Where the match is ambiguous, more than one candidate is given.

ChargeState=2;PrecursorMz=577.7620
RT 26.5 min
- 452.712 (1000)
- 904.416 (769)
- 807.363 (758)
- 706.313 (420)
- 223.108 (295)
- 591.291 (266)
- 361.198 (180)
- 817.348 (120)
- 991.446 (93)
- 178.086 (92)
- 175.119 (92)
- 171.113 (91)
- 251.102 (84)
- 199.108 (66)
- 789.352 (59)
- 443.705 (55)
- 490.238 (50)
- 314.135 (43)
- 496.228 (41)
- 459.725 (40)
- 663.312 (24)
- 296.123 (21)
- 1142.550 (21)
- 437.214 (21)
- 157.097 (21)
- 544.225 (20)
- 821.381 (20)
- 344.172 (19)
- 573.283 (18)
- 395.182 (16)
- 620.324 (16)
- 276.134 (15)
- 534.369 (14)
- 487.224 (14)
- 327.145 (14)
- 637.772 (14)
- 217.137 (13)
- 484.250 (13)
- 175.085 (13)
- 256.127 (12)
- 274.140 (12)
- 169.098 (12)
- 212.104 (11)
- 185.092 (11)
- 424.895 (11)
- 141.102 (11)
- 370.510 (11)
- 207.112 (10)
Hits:
* YSPTDTEWR [0.99]
Modified residues: none
Theoretical neutral mass: 1153.5040 Da
Intensity explained: 89%
Backbone bonds with an ion: 8 of 8
Precursor neutral mass: 1153.509 Da
Specificity: one end was not made by the enzyme
Order not fixed by the main ion series: none
Labelled peaks: 175.119 (y1); 361.198 (y2); 490.238 (y3); 591.291 (y4); 706.313 (y5); 807.363 (y6); 904.416 (y7); 452.712 (y7++); 991.446 (y8); 496.228 (y8++); 251.102 (b2); 344.172 (y2-NH3); 573.283 (y4-H2O); 789.352 (y6-H2O); 395.182 (y6-H2O++); 443.705 (y7-H2O++); 487.224 (y8-H2O++); 223.108 (a2); 157.097 (int SP-CO); 171.113 (int PT-CO); 185.092 (int SP); 199.108 (int PT); 296.123 (int PTD-H2O); 314.135 (int PTD); 544.225 (int PTDTE)

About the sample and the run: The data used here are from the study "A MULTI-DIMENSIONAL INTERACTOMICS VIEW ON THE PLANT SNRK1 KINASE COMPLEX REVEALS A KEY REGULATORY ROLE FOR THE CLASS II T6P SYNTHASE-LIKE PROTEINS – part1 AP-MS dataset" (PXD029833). The sample was sourced from Arabidopsis thaliana. Cleavage enzyme: trypsin.